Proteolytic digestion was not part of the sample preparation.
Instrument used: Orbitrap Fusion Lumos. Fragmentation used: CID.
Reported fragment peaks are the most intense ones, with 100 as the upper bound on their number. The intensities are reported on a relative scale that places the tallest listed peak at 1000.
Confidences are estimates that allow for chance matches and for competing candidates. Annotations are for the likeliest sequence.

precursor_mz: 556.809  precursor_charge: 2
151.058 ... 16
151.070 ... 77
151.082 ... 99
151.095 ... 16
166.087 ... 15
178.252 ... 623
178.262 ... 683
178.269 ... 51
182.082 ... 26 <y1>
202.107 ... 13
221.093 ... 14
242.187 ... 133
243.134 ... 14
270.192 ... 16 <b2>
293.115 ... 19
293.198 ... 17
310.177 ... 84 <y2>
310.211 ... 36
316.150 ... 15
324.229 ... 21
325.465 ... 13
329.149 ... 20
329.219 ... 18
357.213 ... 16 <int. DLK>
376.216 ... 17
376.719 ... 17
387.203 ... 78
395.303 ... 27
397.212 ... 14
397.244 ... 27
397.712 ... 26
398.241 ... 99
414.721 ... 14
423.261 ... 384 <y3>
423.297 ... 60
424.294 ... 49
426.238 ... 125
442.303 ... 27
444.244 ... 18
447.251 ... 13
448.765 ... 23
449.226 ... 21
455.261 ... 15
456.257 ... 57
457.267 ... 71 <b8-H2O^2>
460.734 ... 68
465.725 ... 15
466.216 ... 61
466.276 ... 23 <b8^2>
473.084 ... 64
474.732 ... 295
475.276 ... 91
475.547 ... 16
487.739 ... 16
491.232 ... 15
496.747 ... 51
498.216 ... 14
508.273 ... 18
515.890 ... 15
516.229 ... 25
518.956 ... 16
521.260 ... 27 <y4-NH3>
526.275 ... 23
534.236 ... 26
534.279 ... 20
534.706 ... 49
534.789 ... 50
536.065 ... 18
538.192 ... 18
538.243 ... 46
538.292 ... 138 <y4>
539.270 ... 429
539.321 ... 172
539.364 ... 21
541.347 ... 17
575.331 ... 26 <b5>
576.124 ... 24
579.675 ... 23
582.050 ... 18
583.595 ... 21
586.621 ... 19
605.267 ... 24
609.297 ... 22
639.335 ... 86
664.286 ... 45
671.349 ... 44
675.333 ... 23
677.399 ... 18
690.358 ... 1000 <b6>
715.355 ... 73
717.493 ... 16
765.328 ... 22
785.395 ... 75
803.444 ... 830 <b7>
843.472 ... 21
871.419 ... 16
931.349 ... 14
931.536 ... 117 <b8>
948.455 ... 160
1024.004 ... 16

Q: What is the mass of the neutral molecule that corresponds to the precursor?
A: Applying (m/z − 1.00728) × 2 yields 1111.603 Da.

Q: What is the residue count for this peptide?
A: Peptide length = 9 residues.

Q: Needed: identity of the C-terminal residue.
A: It is tyrosine (Y).

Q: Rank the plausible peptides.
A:
#1 RIGTFDLKY: almost certain

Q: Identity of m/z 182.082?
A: The peak at m/z 182.082 is y1: the last residue (Y), charge 1+.

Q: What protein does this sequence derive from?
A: Delta(14)-sterol reductase LBR (LBR, Q14739), residues 377 to 385.